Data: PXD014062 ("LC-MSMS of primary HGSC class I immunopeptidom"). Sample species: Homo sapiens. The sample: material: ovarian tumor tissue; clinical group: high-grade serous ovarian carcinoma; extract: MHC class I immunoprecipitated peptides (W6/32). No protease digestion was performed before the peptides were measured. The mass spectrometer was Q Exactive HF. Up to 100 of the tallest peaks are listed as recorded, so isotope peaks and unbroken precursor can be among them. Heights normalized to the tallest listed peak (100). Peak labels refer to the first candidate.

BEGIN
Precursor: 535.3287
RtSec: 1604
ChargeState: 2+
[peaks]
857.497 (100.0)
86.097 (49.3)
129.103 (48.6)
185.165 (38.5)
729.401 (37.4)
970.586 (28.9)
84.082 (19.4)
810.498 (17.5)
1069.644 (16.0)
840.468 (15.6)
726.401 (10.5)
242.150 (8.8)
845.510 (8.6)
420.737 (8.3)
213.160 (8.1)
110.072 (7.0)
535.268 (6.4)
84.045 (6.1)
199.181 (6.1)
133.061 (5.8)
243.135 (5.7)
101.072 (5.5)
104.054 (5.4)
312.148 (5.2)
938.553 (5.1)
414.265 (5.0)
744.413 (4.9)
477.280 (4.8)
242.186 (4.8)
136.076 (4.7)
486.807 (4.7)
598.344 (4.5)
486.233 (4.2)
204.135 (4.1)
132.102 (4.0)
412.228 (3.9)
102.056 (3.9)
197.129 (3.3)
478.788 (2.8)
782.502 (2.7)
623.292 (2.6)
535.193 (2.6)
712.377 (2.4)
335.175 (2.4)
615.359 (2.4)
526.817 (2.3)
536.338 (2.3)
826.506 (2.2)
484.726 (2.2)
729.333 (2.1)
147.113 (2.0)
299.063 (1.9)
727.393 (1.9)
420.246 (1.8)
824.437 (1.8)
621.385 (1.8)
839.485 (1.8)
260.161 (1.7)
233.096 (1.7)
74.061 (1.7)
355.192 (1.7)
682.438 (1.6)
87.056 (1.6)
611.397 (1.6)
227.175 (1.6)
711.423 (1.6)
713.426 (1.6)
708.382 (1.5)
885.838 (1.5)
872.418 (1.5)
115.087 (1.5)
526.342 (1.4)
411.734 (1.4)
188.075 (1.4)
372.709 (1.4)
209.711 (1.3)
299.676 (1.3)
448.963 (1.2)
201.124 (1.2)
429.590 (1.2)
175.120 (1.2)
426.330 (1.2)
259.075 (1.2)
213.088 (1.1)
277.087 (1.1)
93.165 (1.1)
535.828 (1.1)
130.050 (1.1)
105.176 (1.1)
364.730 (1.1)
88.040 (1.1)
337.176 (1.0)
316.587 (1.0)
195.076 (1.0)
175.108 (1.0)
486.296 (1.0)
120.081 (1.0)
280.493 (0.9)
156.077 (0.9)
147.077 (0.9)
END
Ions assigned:
y1: 132.102
y2: 260.161
y5: 615.359
y6: 729.401
y7: 857.497
y8: 970.586
b2: 213.160
b5: 611.397
b6: 682.438
b7: 810.498
b8: 938.553
y2-H2O: 242.150
y2-NH3: 243.135
y6-NH3: 712.377
y7-NH3: 840.468
y7-NH3 2+: 420.737
y8-NH3 2+: 477.280
a2: 185.165
a7: 782.502
parent-NH3 2+: 526.817
parent: 1069.644
internal LK: 242.186
immonium Q-NH3: 84.045
immonium K-NH3: 84.082
immonium L/I: 86.097
immonium N: 87.056
immonium Q: 101.072
Candidates, best first:
#1 VLKNRAQQL 99%
PTMs: none; Elemental formula: C46H84N16O13; Calculated monoisotopic mass: 1068.6404 Da; Precursor mass error: +2.3 ppm; Intensity explained: 64%; Source protein: Cytochrome c oxidase assembly factor 7 (COA7, Q96BR5); Residues: 209-217; Stretches of unproven order: none